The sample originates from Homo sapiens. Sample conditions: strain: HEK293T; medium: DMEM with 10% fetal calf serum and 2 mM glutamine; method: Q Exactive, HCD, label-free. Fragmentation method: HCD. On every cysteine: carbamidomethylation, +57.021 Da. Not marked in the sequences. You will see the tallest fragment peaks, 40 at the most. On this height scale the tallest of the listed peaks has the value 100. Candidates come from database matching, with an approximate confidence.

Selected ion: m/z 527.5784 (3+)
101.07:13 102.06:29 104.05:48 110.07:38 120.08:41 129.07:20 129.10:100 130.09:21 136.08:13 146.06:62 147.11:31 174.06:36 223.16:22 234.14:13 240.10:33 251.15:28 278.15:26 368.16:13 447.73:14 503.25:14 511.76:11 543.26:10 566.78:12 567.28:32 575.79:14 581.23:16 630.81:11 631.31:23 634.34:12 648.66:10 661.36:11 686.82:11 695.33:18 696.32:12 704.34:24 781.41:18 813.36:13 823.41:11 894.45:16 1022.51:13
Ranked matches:
  (ac)-MEQQQAYRPEMK (confidence 0.99)
Formula: C66H105N19O22S2
Calculated mass: 1579.7123 Da
Precursor mass error: +0.7 ppm
Explained intensity: 65%
Protein's organism: Homo sapiens
Observed mass: 1579.713 Da
Residues the ladder does not order: E2-Q3, Y7-E10
Peak assignments:
y1-H2O+: 129.10
a1+: 146.06
immonium M: 104.05
b1+: 174.06
y9-NH3++: 567.28
y1+: 147.11
immonium E: 102.06
y2+: 278.15
y11++: 704.34
y10-NH3++: 631.31
y1-NH3+: 130.09
y11-H2O++: 695.33
y7+: 894.45
y8-NH3++: 503.25
y9++: 575.79
y7++: 447.73
immonium Q: 101.07
immonium Y: 136.08
y8+: 1022.51
y9-H2O++: 566.78
y6+: 823.41
y10-H2O++: 630.81
y8++: 511.76